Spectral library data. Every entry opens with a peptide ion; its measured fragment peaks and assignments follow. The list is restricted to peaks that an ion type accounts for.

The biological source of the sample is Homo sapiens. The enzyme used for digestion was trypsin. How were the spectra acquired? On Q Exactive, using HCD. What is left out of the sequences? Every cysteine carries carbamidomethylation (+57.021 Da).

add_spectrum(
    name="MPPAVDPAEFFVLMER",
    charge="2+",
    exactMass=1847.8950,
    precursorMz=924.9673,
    mass=[1238.621, 1620.795, 859.440, 1353.648, 201.108, 480.250, 229.103, 383.195, 169.100, 326.158, 397.193, 496.265, 266.154, 941.491, 175.121, 611.291, 1523.758, 141.104, 810.925],
    int=[100, 55, 54, 29, 28, 27, 17, 16, 14, 13, 11, 10, 9, 9, 9, 8, 8, 6, 6],
    label=["y10", "y14", "y15++", "y11", "a2", "PPAVD internal", "b2", "PAVD internal", "PA internal", "b3", "b4", "b5", "PPA internal", "y7", "y1", "b6", "y13", "PA-CO internal", "y14++"]
)
Confidence: 99%